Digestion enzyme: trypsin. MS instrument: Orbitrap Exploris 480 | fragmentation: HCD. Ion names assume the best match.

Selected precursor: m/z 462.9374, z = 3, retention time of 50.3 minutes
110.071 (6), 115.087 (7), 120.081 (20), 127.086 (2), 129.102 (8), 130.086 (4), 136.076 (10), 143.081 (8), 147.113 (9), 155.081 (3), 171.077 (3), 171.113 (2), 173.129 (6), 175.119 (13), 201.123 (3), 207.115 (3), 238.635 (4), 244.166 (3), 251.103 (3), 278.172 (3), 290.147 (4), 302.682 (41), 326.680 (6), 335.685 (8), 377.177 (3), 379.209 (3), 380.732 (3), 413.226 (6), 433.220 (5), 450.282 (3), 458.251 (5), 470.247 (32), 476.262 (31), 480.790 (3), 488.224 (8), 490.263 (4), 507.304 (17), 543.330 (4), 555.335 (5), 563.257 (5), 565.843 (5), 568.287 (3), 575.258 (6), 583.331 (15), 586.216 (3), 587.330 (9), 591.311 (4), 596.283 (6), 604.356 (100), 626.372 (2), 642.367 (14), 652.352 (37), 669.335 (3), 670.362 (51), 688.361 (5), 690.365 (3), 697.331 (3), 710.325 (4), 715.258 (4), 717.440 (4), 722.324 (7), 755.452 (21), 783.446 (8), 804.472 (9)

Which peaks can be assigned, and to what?
147.11 y1 +K, 450.28 y3 +FR, 507.30 y4 +G, 604.36 y5 +P, 302.68 y5^2, 717.44 y6 +I, 804.47 y7 +S, 413.23 b4, 207.12 b4^2, 470.25 b5 +G, 583.33 b6 +L, 670.36 b7 +S, 335.69 b7^2, 783.45 b8 +I, 129.10 y1-H2O, 130.09 y1-NH3, 587.33 y5-NH3, 652.35 b7-H2O, 326.68 b7-H2O^2, 555.34 a6, 642.37 a7, 755.45 a8, 127.09 internal PG-CO, 155.08 internal PG, 171.11 internal GL, 173.13 internal LS-CO, 201.12 internal LS, 458.25 internal PGFR, 120.08 F immonium

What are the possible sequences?
* RAGQGLSIPGFRK 99%
Probably co-isolated: REFYTPTLSDR (3+), giving 175.12 y1, 290.15 y2, 377.18 y3, 433.22 b3, 490.26 y4, 591.31 y5, 596.28 b4, 688.36 y6, 697.33 b5